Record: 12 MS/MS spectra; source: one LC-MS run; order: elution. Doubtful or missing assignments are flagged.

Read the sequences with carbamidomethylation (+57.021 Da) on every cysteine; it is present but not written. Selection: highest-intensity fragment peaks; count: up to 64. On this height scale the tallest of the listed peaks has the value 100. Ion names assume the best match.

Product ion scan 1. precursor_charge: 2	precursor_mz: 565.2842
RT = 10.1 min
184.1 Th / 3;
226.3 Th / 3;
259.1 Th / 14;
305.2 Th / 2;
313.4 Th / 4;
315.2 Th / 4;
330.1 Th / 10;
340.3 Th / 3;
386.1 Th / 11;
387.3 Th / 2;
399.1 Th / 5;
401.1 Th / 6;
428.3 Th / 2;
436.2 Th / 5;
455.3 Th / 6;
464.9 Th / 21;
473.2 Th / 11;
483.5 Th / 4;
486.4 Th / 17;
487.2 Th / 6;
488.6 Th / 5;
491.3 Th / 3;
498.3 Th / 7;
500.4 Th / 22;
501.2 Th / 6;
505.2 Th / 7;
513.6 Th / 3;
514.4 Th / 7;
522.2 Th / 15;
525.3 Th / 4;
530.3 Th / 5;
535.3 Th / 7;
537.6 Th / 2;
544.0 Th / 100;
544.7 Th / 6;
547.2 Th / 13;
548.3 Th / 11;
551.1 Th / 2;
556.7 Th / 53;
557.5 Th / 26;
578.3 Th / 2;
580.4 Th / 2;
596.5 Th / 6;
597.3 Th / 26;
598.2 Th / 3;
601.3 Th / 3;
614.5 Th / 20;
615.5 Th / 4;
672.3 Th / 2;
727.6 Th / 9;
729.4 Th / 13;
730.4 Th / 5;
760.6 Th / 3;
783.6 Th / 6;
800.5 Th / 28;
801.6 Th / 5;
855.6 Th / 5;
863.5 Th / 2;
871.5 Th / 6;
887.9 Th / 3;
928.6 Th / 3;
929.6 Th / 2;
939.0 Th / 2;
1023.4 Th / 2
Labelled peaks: {"y4": 486.4, "y5 +Q": 614.5, "y6 +D": 729.4, "y7 +A": 800.5, "y8 +A": 871.5, "y9 +G": 928.6, "y9^2": 464.9, "y10^2 +A": 500.4, "b3 +[Carbamyl]-SAG": 259.1, "b4 +A": 330.1, "b5 +A": 401.1, "b9": 855.6, "y5-17": 597.3, "b2-18": 184.1, "b6-18": 498.3, "precursor-18^2": 556.7, "y4 M+1": 487.2, "y5-17 M+1": 598.2, "y5 M+1": 615.5, "y6 M+1": 730.4, "y7 M+1": 801.6, "y9 M+1": 929.6}
Call: [Carbamyl]-SAGAADQPNKK
Chance of being right: 90%

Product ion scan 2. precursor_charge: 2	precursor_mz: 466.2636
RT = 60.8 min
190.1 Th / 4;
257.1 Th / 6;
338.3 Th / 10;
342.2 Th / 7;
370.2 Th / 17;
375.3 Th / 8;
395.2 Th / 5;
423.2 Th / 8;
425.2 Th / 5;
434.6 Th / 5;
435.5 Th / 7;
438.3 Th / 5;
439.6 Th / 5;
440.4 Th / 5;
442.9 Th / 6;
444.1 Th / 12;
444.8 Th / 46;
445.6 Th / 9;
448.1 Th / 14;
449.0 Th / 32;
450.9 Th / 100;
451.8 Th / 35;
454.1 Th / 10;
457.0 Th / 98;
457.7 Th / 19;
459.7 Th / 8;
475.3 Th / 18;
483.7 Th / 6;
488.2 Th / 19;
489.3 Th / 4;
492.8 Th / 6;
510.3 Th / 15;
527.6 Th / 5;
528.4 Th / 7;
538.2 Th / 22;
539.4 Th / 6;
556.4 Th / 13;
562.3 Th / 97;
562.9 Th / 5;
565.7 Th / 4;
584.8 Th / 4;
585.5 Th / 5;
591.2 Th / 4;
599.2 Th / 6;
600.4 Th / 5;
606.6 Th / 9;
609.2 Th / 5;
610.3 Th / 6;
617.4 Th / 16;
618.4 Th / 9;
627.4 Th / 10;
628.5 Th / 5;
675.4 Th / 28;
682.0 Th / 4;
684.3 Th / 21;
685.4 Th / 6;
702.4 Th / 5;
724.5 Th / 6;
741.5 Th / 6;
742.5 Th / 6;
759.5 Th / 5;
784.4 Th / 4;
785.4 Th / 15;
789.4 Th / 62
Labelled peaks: {"y5": 475.3, "y6 +S": 562.3, "y7 +I": 675.4, "y7^2": 338.3, "y8 +N": 789.4, "b2 +[Carbamyl]-VN": 257.1, "b3 +I": 370.2, "b5 +SA": 528.4, "b7 +GV": 684.3, "b8 +T": 785.4, "b5-18": 510.3, "a3": 342.2, "precursor-18^2": 457.0, "b7 M+1": 685.4}
Call: [Carbamyl]-VNISAGVTK
Chance of being right: 90%

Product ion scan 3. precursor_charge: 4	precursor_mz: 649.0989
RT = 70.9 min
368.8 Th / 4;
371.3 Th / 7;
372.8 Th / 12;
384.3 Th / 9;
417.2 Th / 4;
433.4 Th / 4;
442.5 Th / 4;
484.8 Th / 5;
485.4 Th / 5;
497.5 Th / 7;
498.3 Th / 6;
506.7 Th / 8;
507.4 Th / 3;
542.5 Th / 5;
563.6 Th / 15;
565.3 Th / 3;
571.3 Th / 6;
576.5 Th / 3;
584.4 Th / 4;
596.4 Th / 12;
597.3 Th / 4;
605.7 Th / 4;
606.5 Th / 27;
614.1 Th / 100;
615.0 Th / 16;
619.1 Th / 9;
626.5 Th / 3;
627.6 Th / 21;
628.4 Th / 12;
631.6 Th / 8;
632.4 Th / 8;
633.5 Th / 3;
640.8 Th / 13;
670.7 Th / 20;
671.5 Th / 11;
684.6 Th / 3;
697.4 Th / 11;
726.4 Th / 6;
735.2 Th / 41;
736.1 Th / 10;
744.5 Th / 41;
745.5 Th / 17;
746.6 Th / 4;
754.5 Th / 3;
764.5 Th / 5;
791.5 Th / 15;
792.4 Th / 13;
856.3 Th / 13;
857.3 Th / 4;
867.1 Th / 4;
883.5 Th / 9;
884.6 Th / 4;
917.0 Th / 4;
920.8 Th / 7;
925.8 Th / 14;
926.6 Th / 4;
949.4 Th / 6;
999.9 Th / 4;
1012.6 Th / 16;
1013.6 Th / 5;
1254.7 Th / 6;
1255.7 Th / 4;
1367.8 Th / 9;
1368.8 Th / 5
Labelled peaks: {"y5": 576.5, "y7 +PA": 744.5, "y7^2": 372.8, "y12^2": 614.1, "y13^2 +I": 670.7, "y14^2 +E": 735.2, "y15^2 +I": 791.5, "y16^2 +E": 856.3, "y17^2 +E": 920.8, "y18^2 +G": 949.4, "y19^2 +T": 999.9, "b3 +[Carbamyl]-GRN": 371.3, "b5 +PQ": 596.4, "b6 +T": 697.4, "b7 +G": 754.5, "b8 +E": 883.5, "b9 +E": 1012.6, "b10^2 +I": 563.6, "b11 +E": 1254.7, "b12 +I": 1367.8, "b12^2": 684.6, "b17^2": 925.8, "b5 M+1": 597.3, "y7 M+1": 745.5, "b8 M+1": 884.6, "b9 M+1": 1013.6, "b11 M+1": 1255.7, "b12 M+1": 1368.8}
Call: [Carbamyl]-GRNPQTGEEIEIPASKVPAFKPGK
Chance of being right: 85%

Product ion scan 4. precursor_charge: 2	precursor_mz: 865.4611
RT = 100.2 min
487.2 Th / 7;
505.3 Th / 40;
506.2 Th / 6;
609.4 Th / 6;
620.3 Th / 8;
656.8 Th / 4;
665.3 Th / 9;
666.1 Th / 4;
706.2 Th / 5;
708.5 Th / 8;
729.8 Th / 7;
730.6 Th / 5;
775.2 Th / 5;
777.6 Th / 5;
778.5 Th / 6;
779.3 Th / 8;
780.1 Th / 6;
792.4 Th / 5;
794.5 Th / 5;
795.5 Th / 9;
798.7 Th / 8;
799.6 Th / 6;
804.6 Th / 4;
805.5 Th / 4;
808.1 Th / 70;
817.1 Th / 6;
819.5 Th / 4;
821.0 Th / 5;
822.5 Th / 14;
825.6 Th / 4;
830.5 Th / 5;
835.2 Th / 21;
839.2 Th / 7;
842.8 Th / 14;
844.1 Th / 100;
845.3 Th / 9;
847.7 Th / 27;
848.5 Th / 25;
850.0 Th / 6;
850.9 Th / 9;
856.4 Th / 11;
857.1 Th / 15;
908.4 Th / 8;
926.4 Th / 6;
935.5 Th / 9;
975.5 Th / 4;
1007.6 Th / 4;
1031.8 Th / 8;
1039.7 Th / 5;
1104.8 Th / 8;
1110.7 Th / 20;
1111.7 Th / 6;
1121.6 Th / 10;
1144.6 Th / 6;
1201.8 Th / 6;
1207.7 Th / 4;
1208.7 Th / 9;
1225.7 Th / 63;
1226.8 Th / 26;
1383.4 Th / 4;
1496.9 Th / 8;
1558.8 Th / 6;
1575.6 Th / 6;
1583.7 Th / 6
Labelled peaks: {"y5": 505.3, "y6 +D": 620.3, "y8 +IA": 804.6, "y10 +AR": 1031.8, "y11 +L": 1144.6, "y12 +G": 1201.8, "y13^2 +Q": 665.3, "y16^2 +GVE": 808.1, "b9": 926.4, "b10 +I": 1039.7, "b11 +A": 1110.7, "b12 +D": 1225.7, "b15 +GTL": 1496.9, "b16 +S": 1583.7, "b9-18": 908.4, "b12-18": 1207.7, "b12-17": 1208.7, "precursor-18^2": 856.4, "y5 M+1": 506.2, "b11 M+1": 1111.7, "b12 M+1": 1226.8}
Call: N[Deamidated]GVEQGLARIADGTLSK
Chance of being right: 95%

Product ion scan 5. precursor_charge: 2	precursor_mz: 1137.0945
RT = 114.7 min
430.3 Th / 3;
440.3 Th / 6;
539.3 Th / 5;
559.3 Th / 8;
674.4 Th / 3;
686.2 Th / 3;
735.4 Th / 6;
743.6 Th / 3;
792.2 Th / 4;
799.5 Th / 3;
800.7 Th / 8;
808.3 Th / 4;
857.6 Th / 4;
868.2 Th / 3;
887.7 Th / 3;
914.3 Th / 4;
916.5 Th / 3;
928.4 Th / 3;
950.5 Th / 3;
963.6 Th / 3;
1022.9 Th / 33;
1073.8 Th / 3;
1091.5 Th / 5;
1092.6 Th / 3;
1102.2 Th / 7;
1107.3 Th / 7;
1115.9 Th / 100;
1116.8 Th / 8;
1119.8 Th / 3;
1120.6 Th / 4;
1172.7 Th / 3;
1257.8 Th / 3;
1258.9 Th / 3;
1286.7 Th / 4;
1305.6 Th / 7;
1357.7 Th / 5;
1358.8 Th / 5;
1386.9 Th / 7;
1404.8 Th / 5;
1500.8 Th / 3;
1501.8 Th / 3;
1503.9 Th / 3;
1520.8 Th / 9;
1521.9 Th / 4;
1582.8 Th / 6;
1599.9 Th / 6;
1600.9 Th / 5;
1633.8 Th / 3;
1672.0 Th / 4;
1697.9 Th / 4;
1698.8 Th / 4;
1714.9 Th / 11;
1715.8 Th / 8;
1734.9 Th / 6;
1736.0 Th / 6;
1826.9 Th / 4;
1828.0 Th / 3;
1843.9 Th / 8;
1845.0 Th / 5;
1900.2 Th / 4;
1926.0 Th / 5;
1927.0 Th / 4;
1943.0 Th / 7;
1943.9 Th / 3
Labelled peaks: {"y4": 430.3, "y5 +E": 559.3, "y6 +D": 674.4, "y10": 1172.7, "y11 +N": 1286.7, "y12 +A": 1357.7, "y13 +Y": 1520.8, "y14 +L": 1633.8, "y15 +T": 1734.9, "y18^2 +PLV": 1022.9, "b4": 440.3, "b5 +V": 539.3, "b8 +TLY": 916.5, "b13": 1500.8, "b14 +V": 1599.9, "b14^2": 800.7, "b15 +D": 1714.9, "b16 +E": 1843.9, "b17 +V": 1943.0, "b7-18": 735.4, "b14-17": 1582.8, "b15-17": 1697.9, "b16-17": 1826.9, "b17-17": 1926.0, "y12 M+1": 1358.8, "b13 M+1": 1501.8, "y13 M+1": 1521.9, "b14 M+1": 1600.9, "b15-17 M+1": 1698.8, "b15 M+1": 1715.8, "y15 M+1": 1736.0, "b16-17 M+1": 1828.0, "b16 M+1": 1845.0, "b17-17 M+1": 1927.0, "b17 M+1": 1943.9}
Call: [Carbamyl]-GEPLVTLYANRENVDEVIAK
Chance of being right: 85%

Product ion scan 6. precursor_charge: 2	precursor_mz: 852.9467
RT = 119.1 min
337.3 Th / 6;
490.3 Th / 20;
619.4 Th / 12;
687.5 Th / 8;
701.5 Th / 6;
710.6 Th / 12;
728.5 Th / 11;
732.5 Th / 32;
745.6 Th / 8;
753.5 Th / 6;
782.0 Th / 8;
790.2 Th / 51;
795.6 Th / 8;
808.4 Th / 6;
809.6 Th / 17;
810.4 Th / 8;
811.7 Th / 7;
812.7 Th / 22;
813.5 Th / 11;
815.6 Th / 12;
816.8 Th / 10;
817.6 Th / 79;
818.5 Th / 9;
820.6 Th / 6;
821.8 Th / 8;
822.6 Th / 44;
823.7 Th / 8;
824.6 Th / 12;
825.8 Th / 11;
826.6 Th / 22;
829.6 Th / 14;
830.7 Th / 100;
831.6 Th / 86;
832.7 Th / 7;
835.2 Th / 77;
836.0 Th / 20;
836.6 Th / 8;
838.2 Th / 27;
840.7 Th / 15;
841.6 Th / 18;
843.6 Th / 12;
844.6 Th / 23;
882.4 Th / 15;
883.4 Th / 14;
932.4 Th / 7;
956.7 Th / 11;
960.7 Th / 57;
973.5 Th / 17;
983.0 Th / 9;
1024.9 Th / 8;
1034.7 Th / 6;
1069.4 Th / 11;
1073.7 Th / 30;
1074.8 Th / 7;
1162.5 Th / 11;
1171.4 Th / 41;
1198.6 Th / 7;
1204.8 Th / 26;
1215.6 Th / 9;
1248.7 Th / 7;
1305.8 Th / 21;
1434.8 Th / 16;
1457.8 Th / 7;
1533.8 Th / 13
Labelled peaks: {"y4": 490.3, "y5 +E": 619.4, "y6 +L": 732.5, "y8 +LD": 960.7, "y9 +L": 1073.7, "y10 +M": 1204.8, "y11 +T": 1305.8, "y12 +E": 1434.8, "y13 +V": 1533.8, "b6": 745.6, "b8 +LD": 973.5, "b10 +LE": 1215.6, "b12 +NQ": 1457.8, "b6-17": 728.5, "b7-17": 841.6, "b8-17": 956.7, "b10-17": 1198.6, "y9 M+1": 1074.8}
Call: K[Carbamyl]VETMLLDLENQTK
Chance of being right: 50%
Also possible: [Carbamyl]-KVETMLLDLENQTK (35%)
The doubt is over which residue is modified.

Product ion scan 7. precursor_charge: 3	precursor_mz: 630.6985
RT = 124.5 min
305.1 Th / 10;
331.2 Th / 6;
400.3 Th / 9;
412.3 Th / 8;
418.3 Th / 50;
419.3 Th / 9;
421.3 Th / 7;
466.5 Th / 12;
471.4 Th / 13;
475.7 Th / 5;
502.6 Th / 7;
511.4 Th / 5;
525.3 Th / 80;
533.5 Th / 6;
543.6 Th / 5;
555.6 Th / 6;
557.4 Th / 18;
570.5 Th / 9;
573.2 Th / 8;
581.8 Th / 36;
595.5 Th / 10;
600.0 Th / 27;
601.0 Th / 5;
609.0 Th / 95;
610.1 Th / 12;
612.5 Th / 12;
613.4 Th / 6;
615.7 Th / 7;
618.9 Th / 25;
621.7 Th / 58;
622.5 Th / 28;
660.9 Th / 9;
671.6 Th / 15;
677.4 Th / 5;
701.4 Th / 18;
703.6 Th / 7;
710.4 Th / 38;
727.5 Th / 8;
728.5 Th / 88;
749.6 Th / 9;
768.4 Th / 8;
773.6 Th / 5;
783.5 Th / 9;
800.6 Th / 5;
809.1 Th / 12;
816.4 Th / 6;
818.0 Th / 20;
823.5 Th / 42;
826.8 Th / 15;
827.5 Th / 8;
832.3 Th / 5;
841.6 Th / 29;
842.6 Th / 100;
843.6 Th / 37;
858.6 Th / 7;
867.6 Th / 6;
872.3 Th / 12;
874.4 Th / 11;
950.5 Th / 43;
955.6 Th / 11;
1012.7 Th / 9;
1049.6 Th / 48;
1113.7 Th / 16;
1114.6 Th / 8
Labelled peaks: {"y4": 471.4, "y5 +V": 570.5, "y6 +T": 671.6, "y7 +G": 728.5, "y8 +L": 841.6, "y8^2": 421.3, "y16^2": 818.0, "y17^2 +V": 867.6, "b7": 749.6, "b9 +SN": 950.5, "b9^2": 475.7, "b10 +V": 1049.6, "b10^2": 525.3, "b11^2 +L": 581.8, "b13^2 +GT": 660.9, "b14^2 +V": 710.4, "y15-18^2": 773.6, "y16-18^2": 809.1, "y17-18^2": 858.6}
Call: [Carbamyl]-IVAVSHVSNVLGTVNPIK
Chance of being right: 85%

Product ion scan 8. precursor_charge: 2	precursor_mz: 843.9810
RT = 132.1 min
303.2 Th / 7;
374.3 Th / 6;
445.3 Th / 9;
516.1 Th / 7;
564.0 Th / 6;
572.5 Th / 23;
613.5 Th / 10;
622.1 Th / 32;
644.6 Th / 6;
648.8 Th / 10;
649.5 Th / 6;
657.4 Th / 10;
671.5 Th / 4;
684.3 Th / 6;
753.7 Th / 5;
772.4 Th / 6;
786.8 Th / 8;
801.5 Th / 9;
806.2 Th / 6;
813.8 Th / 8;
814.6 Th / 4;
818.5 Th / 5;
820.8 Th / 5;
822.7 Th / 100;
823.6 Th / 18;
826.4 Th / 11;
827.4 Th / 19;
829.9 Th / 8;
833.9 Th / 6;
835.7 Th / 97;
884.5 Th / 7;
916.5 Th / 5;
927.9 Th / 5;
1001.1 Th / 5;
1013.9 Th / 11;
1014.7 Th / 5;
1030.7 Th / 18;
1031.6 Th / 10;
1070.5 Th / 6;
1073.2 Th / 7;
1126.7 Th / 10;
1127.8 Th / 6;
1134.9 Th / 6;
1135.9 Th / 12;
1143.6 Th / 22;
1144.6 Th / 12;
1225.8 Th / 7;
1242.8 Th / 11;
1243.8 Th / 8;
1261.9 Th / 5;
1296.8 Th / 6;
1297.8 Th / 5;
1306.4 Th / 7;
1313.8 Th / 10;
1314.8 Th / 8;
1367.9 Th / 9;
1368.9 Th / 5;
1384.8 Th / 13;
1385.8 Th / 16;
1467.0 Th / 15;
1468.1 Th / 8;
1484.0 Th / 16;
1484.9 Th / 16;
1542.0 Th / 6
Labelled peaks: {"y3 +VGK": 303.2, "y4 +A": 374.3, "y5 +A": 445.3, "y7 +IV": 657.4, "y12": 1261.9, "b5": 644.6, "b6 +Q": 772.4, "b8 +EE": 1030.7, "b9 +I": 1143.6, "b9^2": 572.5, "b10 +V": 1242.8, "b10^2": 622.1, "b11 +A": 1313.8, "b12 +A": 1384.8, "b13 +V": 1484.0, "b7-17": 884.5, "b9-17": 1126.7, "b10-17": 1225.8, "b11-17": 1296.8, "b12-17": 1367.9, "b13-17": 1467.0, "b8 M+1": 1031.6, "b9-17 M+1": 1127.8, "b9 M+1": 1144.6, "b11-17 M+1": 1297.8, "b11 M+1": 1314.8, "b12-17 M+1": 1368.9, "b13-17 M+1": 1468.1, "b13 M+1": 1484.9}
Call: [Carbamyl]-RLIAFQEEIVAAVGK
Chance of being right: 75%

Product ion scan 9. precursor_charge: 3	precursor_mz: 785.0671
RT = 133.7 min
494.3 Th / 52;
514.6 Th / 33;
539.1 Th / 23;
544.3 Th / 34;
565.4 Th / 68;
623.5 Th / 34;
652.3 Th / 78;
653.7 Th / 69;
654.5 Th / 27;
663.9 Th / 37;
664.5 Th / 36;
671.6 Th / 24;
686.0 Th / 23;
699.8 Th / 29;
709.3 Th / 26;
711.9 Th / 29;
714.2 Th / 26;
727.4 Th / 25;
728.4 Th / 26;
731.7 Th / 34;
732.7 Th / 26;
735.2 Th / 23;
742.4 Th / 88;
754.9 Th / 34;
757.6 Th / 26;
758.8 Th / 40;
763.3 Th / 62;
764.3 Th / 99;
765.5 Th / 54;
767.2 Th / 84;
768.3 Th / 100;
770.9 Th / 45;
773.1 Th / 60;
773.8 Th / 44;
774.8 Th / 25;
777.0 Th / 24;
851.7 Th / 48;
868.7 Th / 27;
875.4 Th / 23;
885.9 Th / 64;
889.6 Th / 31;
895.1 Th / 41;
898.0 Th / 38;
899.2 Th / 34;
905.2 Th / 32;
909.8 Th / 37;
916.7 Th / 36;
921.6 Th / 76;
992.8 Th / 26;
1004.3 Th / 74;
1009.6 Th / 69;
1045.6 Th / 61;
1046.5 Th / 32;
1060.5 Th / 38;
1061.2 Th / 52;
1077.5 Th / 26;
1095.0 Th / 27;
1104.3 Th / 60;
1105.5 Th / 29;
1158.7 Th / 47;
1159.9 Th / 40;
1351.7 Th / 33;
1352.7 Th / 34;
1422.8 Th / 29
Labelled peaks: {"y4": 494.3, "y5 +A": 565.4, "y6 +S": 652.3, "y7 +L": 765.5, "y9 +DE": 1009.6, "b6": 728.4, "b9 +STE": 1045.6, "b10 +I": 1158.7, "b11^2 +S": 623.5, "b15^2": 851.7, "b16^2 +S": 895.1, "b18^2 +AF": 1004.3, "b19^2 +I": 1060.5, "b20^2 +S": 1104.3, "b20-18^2": 1095.0, "b9 M+1": 1046.5}
Call: [Carbamyl]-IRQTGESTEISVDELSAFISK
Chance of being right: 70%

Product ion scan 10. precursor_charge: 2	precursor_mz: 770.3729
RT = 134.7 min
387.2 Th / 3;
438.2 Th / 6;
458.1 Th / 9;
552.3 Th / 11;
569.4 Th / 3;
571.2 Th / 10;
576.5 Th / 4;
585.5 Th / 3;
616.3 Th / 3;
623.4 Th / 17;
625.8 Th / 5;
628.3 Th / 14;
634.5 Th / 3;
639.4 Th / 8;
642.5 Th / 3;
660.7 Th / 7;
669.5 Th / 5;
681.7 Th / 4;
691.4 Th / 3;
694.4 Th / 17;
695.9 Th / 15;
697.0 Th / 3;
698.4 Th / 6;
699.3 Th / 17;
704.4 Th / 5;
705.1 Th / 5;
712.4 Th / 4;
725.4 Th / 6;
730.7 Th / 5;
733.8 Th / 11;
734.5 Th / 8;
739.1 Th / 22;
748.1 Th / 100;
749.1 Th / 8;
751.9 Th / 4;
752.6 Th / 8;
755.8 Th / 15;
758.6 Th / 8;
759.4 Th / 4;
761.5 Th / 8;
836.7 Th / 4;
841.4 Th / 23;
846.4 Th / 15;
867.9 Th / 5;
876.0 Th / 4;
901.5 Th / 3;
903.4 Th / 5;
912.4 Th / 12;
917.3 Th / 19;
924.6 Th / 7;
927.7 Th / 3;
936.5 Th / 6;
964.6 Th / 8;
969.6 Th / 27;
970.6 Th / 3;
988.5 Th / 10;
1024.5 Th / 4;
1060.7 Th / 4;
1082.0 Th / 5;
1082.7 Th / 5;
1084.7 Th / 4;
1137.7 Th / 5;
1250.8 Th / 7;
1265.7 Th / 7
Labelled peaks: {"y4": 438.2, "y5 +N": 552.3, "y6 +A": 623.4, "y7 +A": 694.4, "y8 +F": 841.4, "y9 +A": 912.4, "y10 +G": 969.6, "y14^2": 691.4, "b3 +[Carbamyl]-DID": 387.2, "b4 +A": 458.1, "b5 +L": 571.2, "b6 +G": 628.3, "b7 +A": 699.3, "b8 +F": 846.4, "b10 +AA": 988.5, "b12 +NY": 1265.7, "precursor-18^2": 761.5}
Call: [Carbamyl]-DIDALGAFAANYGAK
Chance of being right: 90%

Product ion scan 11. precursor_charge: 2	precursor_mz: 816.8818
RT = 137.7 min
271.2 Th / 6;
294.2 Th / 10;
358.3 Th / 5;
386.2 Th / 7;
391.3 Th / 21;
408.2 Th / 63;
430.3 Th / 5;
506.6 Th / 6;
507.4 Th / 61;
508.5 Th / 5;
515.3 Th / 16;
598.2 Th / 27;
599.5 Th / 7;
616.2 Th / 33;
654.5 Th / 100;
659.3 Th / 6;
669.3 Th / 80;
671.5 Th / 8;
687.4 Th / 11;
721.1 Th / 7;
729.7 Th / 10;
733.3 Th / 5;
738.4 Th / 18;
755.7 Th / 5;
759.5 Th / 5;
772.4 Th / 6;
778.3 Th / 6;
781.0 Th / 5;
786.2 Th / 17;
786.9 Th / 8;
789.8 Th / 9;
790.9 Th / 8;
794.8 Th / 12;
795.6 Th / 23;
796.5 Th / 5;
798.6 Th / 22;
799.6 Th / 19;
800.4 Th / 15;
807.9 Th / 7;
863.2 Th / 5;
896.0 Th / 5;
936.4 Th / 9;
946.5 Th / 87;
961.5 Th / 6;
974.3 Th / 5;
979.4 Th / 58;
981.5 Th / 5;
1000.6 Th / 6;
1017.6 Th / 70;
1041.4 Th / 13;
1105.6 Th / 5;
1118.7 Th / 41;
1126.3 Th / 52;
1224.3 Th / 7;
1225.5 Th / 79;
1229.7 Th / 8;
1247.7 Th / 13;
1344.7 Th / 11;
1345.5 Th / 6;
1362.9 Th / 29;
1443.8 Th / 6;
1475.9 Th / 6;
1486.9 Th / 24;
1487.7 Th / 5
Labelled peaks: {"y2 +FK": 294.2, "y3 +N": 408.2, "y4 +V": 507.4, "y5 +F": 654.5, "y7 +EY": 946.5, "y8 +A": 1017.6, "y9 +T": 1118.7, "y10 +E": 1247.7, "y11 +D": 1362.9, "y12 +I": 1475.9, "y12^2": 738.4, "b2 +[Carbamyl]-NI": 271.2, "b3 +D": 386.2, "b4 +E": 515.3, "b5 +T": 616.2, "b6 +A": 687.4, "b8 +EY": 979.4, "b9 +F": 1126.3, "b10 +V": 1225.5, "b12 +NF": 1486.9, "y3-17": 391.3, "y8-17": 1000.6, "y10-18": 1229.7, "y11-18": 1344.7, "y12-18^2": 729.7, "b5-18": 598.2, "b5-17": 599.5, "b6-18": 669.3, "b7-18": 798.6, "b8-18": 961.5, "a3": 358.3, "a6": 659.3, "precursor-18^2": 807.9, "y4 M+1": 508.5, "y11-18 M+1": 1345.5, "b12 M+1": 1487.7}
Call: [Carbamyl]-NIDETAEYFVNFK
Chance of being right: 90%

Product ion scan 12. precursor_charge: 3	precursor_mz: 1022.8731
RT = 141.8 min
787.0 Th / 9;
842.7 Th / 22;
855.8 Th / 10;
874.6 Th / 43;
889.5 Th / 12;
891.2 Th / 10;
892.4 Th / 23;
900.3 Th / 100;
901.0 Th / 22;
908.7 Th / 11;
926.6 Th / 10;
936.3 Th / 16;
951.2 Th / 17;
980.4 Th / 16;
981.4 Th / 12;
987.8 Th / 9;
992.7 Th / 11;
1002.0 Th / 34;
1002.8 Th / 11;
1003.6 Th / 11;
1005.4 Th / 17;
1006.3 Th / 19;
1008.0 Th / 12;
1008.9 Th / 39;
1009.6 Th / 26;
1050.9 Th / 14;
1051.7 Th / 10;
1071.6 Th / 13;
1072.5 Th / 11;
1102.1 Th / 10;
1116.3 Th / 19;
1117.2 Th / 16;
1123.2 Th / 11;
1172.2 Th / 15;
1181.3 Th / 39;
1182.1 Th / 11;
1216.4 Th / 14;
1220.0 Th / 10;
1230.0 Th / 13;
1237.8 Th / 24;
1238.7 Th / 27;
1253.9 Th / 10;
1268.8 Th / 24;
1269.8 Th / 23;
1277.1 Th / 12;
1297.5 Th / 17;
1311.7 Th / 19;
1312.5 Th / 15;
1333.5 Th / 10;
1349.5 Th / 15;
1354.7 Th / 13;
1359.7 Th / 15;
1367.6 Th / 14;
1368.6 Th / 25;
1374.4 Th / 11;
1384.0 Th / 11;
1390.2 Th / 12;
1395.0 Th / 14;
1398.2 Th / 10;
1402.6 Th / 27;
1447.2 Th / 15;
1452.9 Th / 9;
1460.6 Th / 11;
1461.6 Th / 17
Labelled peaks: {"y25^2": 1349.5, "b9": 926.6, "b16^2": 842.7, "b17^2 +D": 900.3, "b21^2": 1116.3, "b23^2 +EN": 1237.8, "b24^3 +F": 874.6, "y16^2 or b17-18^2": 891.2, "y11 or b12-18": 1268.8}
Call: [Carbamyl]-GIRTGVVAERFGGQVLDTMSIENFISVK
Chance of being right: 30%

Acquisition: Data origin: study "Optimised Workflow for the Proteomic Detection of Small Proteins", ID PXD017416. The biological material was derived from Bacillus subtilis subsp. subtilis str. 168. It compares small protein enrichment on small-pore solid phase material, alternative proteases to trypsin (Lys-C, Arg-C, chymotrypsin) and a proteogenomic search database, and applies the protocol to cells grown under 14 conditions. Protein cleavage by trypsin. The fragments were produced by CID. Fragment masses are of low resolution, good to about 0.5 m/z.